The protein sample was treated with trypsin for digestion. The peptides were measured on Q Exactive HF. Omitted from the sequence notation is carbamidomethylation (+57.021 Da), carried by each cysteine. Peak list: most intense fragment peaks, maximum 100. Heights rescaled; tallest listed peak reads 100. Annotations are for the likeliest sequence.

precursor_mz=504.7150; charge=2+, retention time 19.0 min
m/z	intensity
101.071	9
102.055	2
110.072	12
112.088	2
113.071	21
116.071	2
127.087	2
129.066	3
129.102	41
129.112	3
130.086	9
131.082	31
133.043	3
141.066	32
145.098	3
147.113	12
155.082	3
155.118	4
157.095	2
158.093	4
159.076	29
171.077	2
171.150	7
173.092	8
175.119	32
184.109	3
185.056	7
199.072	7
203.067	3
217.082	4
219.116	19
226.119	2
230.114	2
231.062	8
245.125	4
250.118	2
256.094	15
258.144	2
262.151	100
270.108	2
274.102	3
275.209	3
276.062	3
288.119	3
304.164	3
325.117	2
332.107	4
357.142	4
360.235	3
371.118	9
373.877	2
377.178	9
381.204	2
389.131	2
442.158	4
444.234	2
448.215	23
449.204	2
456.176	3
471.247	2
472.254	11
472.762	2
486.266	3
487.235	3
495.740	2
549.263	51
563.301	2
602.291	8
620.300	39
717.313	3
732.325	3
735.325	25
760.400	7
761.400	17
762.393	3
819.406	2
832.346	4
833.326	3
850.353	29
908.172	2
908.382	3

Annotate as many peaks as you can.
175.119 y1 +R
262.151 y2 +S
377.178 y3 +D
448.215 y4 +A
549.263 y5 +T
620.300 y6 +A
735.325 y7 +D
850.353 y8 +D
159.076 b2 +GT
274.102 b3 +D
389.131 b4 +D
158.093 y1-17
245.125 y2-17
602.291 y6-18
717.313 y7-18
832.346 y8-18
833.326 y8-17
141.066 b2-18
256.094 b3-18
371.118 b4-18
442.158 b5-18
131.082 a2
145.098 int. AT-28
155.082 int. AT-18
173.092 int. AT
185.056 int. DS-18
199.072 int. TD-18
203.067 int. DS
217.082 int. TD
231.062 int. DD
270.108 int. DAT-18
288.119 int. DAT
332.107 int. TDD
112.088 immonium R-17
129.112 immonium R

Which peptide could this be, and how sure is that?
GTDDATADSR
Chance of being right: 0.99

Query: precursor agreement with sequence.
The m/z should be 504.7151 in theory, so the error is -0.1 ppm.

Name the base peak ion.
For m/z 262.151, the assignment is y2: the last 2 residues (SR), charge 1+.

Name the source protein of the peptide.
Dipeptidyl peptidase 4 (DPP4, P27487), residues 31 to 40.